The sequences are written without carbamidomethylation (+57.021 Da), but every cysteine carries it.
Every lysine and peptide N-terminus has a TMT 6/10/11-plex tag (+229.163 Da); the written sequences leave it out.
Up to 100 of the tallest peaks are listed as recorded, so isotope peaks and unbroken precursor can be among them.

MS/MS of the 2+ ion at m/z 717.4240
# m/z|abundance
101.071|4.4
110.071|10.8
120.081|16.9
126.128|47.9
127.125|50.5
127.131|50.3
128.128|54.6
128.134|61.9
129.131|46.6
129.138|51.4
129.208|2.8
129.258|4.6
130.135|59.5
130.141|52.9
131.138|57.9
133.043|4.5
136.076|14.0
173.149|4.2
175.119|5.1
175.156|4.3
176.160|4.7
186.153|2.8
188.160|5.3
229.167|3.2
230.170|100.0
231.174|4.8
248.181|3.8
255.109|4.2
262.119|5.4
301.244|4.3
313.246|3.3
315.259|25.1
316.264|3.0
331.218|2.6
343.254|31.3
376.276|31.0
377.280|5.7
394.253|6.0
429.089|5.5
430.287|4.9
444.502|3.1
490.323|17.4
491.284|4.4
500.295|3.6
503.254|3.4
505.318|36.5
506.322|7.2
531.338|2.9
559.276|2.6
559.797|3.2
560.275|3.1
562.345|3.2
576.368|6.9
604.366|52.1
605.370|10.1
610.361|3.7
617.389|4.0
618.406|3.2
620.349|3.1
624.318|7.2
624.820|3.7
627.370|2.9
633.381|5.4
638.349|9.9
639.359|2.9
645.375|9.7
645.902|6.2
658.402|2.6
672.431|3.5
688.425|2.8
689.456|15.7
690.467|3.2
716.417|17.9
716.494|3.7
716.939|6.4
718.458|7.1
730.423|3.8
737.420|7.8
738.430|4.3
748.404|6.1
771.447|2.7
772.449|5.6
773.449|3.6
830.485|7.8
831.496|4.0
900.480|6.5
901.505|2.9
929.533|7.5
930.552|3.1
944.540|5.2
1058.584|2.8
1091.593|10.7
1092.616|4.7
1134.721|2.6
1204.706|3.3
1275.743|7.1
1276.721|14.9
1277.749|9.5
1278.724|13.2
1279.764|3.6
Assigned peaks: 230.170: whole tag, 128.134: tag reporter, 130.135: tag reporter, 131.138: tag reporter, 128.128: tag reporter, 130.141: tag reporter, 604.366: b3, 129.138: tag reporter, 127.125: tag reporter, 127.131: tag reporter, 126.128: tag reporter, 129.131: tag reporter, 505.318: y2, 343.254: b1, 376.276: y1, 315.259: a1, 490.323: b2, 120.081: imm F, 1091.593: y7, 605.370: b3 iso1, 830.485: y5, 929.533: b6, 506.322: y2 iso1, 576.368: a3, 377.280: y1 iso1, 231.174: whole tag iso1, 831.496: y5 iso1, 620.349: y3, 316.264: a1 iso1
Proposed peptides:
- IFNIPDEK [0.98]
Modifications: only the fixed ones | Calculated monoisotopic mass: 1432.8332 Da | Error: +0.2 ppm | Explained intensity: 71% | Protein match: Ubiquitin carboxyl-terminal hydrolase 15 (Usp15, Q9R085) | Location: 168-175 | Stretches of unproven order: I4-P5

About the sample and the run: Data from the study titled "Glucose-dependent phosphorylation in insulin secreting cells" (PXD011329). Sample from Rattus norvegicus. Conditions of this sample: strain: INS-1E; material: cell lysate; medium: Krebs-Ringer bicarbonate HEPES buffer; multiplexed conditions: high glucose 16.7 mM and low glucose 2.5 mM at 5, 30 and 60 min. Peptides were produced with trypsin as the protease. The instrument used was LTQ Orbitrap Elite.